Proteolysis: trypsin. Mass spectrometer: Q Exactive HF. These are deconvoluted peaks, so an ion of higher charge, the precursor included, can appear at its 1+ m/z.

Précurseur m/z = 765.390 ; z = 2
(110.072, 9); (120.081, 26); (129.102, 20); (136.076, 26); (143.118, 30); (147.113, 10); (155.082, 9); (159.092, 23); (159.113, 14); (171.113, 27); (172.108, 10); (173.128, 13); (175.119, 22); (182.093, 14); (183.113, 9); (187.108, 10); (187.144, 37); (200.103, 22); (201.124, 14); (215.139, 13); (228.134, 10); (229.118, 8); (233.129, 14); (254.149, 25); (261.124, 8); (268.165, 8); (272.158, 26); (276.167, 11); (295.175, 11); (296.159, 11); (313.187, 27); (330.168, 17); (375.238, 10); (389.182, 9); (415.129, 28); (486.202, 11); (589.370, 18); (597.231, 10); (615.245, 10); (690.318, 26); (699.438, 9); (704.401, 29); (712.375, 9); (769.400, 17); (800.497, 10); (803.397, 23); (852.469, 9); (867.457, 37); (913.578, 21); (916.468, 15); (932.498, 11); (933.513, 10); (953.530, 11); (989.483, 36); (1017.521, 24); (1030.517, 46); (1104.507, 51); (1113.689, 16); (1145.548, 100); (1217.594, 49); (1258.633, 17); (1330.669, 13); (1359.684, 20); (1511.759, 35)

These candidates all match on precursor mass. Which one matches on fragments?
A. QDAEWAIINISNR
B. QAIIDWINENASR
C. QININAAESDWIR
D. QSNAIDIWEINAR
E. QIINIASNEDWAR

B
How many b and y ions match? 1 for A, 9 for B, 1 for C, 1 for D and 1 for E.

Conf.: near certain
What each peak is: 159.092 is imm. W; 172.108 is a2; 175.119 is y1; 182.093 is b2-H2O; 200.103 is b2; 295.175 is b3-H2O; 296.159 is b3-NH3; 313.187 is b3; 690.318 is y6; 803.397 is y7; 989.483 is y8; 1104.507 is y9; 1217.594 is y10; 1330.669 is y11